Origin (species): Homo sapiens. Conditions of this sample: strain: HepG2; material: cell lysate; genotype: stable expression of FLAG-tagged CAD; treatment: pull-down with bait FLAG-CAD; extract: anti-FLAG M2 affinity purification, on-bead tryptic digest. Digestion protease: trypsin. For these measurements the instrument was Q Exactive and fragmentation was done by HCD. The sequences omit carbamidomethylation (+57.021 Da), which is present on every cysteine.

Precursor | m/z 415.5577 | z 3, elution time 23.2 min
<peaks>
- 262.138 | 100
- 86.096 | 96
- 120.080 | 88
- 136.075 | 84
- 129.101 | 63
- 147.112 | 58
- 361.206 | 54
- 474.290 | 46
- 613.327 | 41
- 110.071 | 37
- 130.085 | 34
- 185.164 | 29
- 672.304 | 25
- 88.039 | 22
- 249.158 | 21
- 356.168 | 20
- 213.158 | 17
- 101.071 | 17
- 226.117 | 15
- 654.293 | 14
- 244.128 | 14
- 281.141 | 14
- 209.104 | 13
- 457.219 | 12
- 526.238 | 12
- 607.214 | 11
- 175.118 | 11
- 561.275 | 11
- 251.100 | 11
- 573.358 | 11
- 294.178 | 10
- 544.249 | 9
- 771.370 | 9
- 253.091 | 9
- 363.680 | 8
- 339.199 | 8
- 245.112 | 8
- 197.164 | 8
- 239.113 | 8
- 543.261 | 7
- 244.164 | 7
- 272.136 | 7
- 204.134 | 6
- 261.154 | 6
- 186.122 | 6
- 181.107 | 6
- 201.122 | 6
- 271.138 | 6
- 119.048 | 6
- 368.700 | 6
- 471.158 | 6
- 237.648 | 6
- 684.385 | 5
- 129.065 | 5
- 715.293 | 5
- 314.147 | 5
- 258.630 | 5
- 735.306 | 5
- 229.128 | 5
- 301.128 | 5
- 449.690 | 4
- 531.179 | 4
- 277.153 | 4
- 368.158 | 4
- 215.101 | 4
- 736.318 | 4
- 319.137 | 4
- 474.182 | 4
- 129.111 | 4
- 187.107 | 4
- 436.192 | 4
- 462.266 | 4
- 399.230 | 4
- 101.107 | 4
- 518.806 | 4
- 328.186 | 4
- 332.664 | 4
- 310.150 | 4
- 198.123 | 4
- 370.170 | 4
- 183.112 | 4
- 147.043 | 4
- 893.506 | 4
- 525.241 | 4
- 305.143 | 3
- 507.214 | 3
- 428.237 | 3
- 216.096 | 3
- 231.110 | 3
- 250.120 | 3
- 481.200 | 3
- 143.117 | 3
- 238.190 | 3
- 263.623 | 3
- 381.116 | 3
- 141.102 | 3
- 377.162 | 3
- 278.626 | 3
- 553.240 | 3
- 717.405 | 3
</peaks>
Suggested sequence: FAHTSQVLVDK
Match confidence: near certain
Modifications: none
Precursor error: -3.9 ppm
Cleavages seen: 8 of 10
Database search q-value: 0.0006
From protein: Multifunctional protein CAD (CAD, P27708)
Position in protein: 582-592
Termini: one end was not made by the enzyme
Order taken from the database: F1-H3
Peaks accounted for:
m/z 86.096: imm L/I
m/z 88.039: imm D
m/z 101.071: imm Q
m/z 101.107: imm K
m/z 110.071: imm H
m/z 120.080: imm F
m/z 129.101: y1-H2O
m/z 130.085: y1-NH3
m/z 147.112: y1
m/z 181.107: y3 2+
m/z 185.164: int. VL-CO
m/z 187.107: int. VD-CO
m/z 209.104: int. AH
m/z 213.158: int. VL
m/z 215.101: int. VD
m/z 216.096: int. SQ
m/z 237.648: y4 2+
m/z 239.113: int. HT
m/z 244.128: y2-H2O
m/z 245.112: y2-NH3
m/z 262.138: y2
m/z 263.623: b5-H2O 2+
m/z 310.150: int. AHT
m/z 328.186: int. LVD
m/z 356.168: b3
m/z 361.206: y3
m/z 457.219: b4
m/z 474.290: y4
m/z 526.238: b5-H2O
m/z 544.249: b5
m/z 573.358: y5
m/z 654.293: b6-H2O
m/z 672.304: b6
m/z 684.385: y6-NH3
m/z 771.370: b7